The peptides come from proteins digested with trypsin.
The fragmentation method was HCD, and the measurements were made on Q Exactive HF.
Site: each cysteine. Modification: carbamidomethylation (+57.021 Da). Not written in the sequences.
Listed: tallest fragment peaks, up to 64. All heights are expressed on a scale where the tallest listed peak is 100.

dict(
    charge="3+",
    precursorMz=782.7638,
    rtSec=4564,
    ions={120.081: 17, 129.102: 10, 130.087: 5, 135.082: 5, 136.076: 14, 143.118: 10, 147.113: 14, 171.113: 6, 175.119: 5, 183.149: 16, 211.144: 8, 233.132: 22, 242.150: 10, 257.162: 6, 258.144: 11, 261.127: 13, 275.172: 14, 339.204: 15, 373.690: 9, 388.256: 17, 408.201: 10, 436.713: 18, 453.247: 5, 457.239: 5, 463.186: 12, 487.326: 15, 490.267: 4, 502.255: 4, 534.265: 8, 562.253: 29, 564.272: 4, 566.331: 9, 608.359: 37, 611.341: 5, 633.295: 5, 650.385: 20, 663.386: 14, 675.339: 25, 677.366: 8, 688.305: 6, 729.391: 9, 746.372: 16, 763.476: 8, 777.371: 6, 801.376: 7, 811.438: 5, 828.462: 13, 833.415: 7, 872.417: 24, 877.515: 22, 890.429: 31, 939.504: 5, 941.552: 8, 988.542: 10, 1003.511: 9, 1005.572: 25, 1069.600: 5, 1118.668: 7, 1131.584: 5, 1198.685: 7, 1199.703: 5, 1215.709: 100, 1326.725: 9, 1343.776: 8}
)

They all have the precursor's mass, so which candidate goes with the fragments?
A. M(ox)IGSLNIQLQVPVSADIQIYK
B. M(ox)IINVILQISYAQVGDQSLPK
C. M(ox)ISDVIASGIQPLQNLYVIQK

M(ox)ISDVIASGIQPLQNLYVIQK, option C.

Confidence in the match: 99%
Explained peaks: 1215.709 [y10] | 608.359 [y10++] | 890.429 [b9] | 562.253 [b5] | 675.339 [b6] | 1005.572 [y8] | 872.417 [b9-H2O] | 233.132 [a2] | 877.515 [y7] | 650.385 [y5] | 388.256 [y3] | 746.372 [b7] | 183.149 [int(PL-CO)] | 339.204 [int(IQP)] | 487.326 [y4] | 147.113 [y1] | 136.076 [imm Y] | 275.172 [y2] | 261.127 [b2] | 463.186 [b4] | 258.144 [y2-NH3] | 988.542 [y8-NH3] | 242.150 [int(IQ)] | 143.118 [int(GI-CO)] | 129.102 [y1-H2O] | 566.331 [int(PLQNL)] | 1003.511 [b10] | 729.391 [int(PLQNLY)] | 763.476 [y6] | 211.144 [int(PL)] | 1343.776 [y11] | 1198.685 [y10-NH3] | 1118.668 [y9] | 833.415 [b8] | 257.162 [y2-H2O] | 171.113 [int(GI)] | 453.247 [int(PLQN)] | 1131.584 [b11] | 130.087 [y1-NH3] | 611.341 [b6-CH4SO] | 490.267 [int(NLYV)]